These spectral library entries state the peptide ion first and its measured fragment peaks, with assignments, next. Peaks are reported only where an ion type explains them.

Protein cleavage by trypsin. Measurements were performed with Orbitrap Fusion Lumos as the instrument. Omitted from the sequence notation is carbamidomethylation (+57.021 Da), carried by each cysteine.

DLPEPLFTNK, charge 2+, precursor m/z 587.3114
120.081 1 immonium F
129.102 5 y1-H2O+
130.086 1 y1-NH3+
147.113 3 y1+
183.149 3 internal LP-CO
199.107 28 internal PE-CO
201.123 43 a2+
211.144 4 internal LP
227.102 32 internal PE
229.118 4 b2+
261.155 4 y2+
326.169 2 b3+
358.212 4 internal PLF
362.203 8 y3+
437.240 2 internal LPEP
459.260 3 internal PLFT
509.271 10 y4+
573.302 2 internal PLFTN
584.308 2 internal PEPLF
622.351 4 y5+
701.398 3 y6-H2O+
702.384 4 y6-NH3+
719.407 100 y6+
830.439 5 y7-H2O+
848.451 7 y7+
927.493 4 y8-H2O+
945.502 37 y8+
Posterior probability: 99%

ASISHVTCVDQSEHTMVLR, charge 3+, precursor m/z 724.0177
110.071 67 immonium H
175.118 39 y1+
288.202 23 y2+
324.166 20 internal SHV
378.714 25 y6++
478.242 20 b9++
496.249 26 b5+
518.312 29 y4+
595.318 27 b6+
619.364 100 y5+
756.420 73 y6+
788.367 31 y13++
837.897 26 y14++
972.495 36 y8+
1215.584 47 y10+
Posterior probability: 99%

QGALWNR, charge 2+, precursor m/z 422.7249
101.071 7 a1+
158.092 9 a2+
159.091 22 immonium W
168.076 17 b2-H2O+
169.060 6 b2-NH3+
175.119 54 y1+
239.113 10 b3-H2O+
272.135 12 y2-NH3+
289.162 37 y2+
352.196 8 b4-H2O+
458.213 11 y3-NH3+
475.240 100 y3+
588.322 40 y4+
659.360 43 y5+
716.381 26 y6+
Posterior probability: 99%

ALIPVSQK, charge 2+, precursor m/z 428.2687
129.102 6 y1-H2O+
130.086 1 y1-NH3+
147.112 6 y1+
157.133 35 a2+
169.133 8 internal PV-CO
185.128 36 b2+
197.128 6 internal PV
216.098 5 internal SQ
257.160 4 y2-H2O+
258.145 5 y2-NH3+
275.171 3 y2+
284.160 3 internal PVS
298.212 2 b3+
344.191 2 y3-H2O+
345.179 2 y3-NH3+
362.202 33 y3+
412.219 8 internal PVSQ
461.270 8 y4+
540.311 4 y5-H2O+
541.302 2 y5-NH3+
558.323 100 y5+
671.405 9 y6+
Posterior probability: 99%

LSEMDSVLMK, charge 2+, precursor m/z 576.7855
102.055 15 immonium E
129.102 8 y1-H2O+
130.086 6 y1-NH3+
147.113 17 y1+
173.128 47 a2+
183.112 16 b2-H2O+
189.087 11 internal SE-CO
199.071 6 internal SE-H2O
201.123 31 b2+
217.082 13 internal SE
278.153 26 y2+
284.123 8 internal DSV-H2O
302.135 6 internal DSV
312.155 20 b3-H2O+
330.163 10 b3+
391.237 38 y3+
415.218 8 internal DSVL
463.148 7 internal SEMD
490.305 9 y4+
692.363 44 y6+
762.336 6 b7+
823.404 64 y7+
934.428 11 y8-H2O+
952.445 67 y8+
1021.467 12 y9-H2O+
1039.477 100 y9+
Posterior probability: 99%

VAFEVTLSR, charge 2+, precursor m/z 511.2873
120.081 51 immonium F
143.118 30 a2+
171.112 26 b2+
175.119 8 y1+
191.117 8 internal AF-CO
219.111 7 internal AF
249.123 19 internal FE-CO
262.149 7 y2+
277.116 34 internal FE
318.180 6 b3+
348.154 3 internal AFE
375.233 7 y3+
376.184 4 internal FEV
417.227 3 y7-H2O++
447.221 5 b4+
476.281 47 y4+
575.349 81 y5+
686.378 8 y6-H2O+
704.391 64 y6+
851.460 100 y7+
922.494 42 y8+
Posterior probability: 99%